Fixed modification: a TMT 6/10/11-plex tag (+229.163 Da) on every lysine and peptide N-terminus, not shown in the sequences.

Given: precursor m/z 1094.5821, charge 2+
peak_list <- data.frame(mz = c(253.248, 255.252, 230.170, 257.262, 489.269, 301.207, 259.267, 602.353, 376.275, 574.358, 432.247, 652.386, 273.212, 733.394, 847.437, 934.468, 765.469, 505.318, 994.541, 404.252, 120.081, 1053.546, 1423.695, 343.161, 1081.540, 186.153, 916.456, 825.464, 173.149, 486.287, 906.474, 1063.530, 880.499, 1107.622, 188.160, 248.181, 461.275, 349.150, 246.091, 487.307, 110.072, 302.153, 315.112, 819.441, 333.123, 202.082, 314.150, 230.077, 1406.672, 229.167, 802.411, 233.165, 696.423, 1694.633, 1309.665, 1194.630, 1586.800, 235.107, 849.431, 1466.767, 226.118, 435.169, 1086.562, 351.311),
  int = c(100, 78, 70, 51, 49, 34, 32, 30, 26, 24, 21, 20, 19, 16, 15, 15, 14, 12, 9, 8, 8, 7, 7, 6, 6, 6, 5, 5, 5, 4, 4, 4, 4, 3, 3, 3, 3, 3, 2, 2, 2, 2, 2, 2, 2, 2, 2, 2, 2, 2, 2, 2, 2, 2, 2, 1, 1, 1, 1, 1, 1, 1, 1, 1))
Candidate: AMGIMNSFINDIFEK, probability 0.99
Modifications: only the fixed ones; Formula: C93[13C]8H160N20[15N]2O27S2; Intensity explained: 60%; Bond coverage: 14 of 14; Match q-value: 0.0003; Order not fixed by the main ion series: none
Annotated peaks: 376.275: y(1) | 505.318: y(2) | 652.386: y(3) | 765.469: y(4) | 880.499: y(5) | 994.541: y(6) | 1107.622: y(7) | 1586.800: y(11) | 301.207: b(1) | 432.247: b(2) | 489.269: b(3) | 602.353: b(4) | 733.394: b(5) | 847.437: b(6) | 934.468: b(7) | 1081.540: b(8) | 1194.630: b(9) | 1423.695: b(11) | 487.307: y(2)-H2O | 916.456: b(7)-H2O | 1063.530: b(8)-H2O | 1406.672: b(11)-NH3 | 273.212: a(1) | 404.252: a(2) | 461.275: a(3) | 574.358: a(4) | 819.441: a(6) | 906.474: a(7) | 1053.546: a(8) | 202.082: int. NS | 230.077: int. ND | 235.107: int. SF | 246.091: int. MN | 302.153: int. MGI | 315.112: int. MNS-H2O | 333.123: int. MNS | 343.161: int. IND | 349.150: int. NSF | 120.081: imm F | 230.170: intact tag

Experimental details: Source species: Lathyrus oleraceus subsp. oleraceus. Recorded for this sample: material: seed protein isolate. The enzyme used for digestion was trypsin. Data acquired on Q Exactive.